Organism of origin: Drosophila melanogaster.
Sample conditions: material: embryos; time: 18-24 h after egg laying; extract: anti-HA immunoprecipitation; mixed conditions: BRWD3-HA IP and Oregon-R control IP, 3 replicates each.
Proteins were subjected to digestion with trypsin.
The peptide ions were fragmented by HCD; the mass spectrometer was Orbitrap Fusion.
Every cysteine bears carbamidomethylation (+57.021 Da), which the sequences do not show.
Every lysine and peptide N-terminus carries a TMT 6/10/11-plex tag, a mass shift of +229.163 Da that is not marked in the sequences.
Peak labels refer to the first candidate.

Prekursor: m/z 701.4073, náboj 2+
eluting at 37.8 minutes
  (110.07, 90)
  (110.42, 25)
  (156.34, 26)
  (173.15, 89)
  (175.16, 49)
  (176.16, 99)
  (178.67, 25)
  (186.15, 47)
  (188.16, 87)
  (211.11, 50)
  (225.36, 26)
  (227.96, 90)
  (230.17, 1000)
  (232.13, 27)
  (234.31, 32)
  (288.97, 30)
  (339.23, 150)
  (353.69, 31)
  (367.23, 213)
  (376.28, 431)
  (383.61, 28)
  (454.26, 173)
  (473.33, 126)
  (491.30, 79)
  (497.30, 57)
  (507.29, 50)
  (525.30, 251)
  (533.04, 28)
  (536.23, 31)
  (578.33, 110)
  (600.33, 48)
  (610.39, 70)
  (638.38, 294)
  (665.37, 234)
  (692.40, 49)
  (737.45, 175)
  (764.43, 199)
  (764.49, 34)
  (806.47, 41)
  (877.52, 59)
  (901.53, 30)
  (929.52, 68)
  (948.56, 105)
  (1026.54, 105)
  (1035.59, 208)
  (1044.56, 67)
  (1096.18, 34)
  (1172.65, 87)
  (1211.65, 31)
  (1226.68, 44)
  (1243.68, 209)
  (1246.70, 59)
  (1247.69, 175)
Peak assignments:
376.28	y1
491.30	y2
578.33	y3
665.37	y4
764.43	y5
877.52	y6
948.56	y7
1035.59	y8
367.23	b1
454.26	b2
525.30	b3
638.38	b4
737.45	b5
1026.54	b8
507.29	b3-H2O
806.47	b6-H2O
339.23	a1
497.30	a3
610.39	a4
692.40	p-H2O²⁺
110.07	imm H
230.17	intact tag
Putative peptide: HSAIVSSDK (confidence 0.99)
Modifications: only the fixed ones
Formula: C55[13C]8H106N14[15N]2O19
Precursor mass error: -2.1 ppm
Share of listed intensity explained: 69%
From protein: non-specific serine/threonine protein kinase (sti, M9PI41)
Location: 1659-1667
Taxon: Drosophila melanogaster
Residues whose order the peaks leave open: none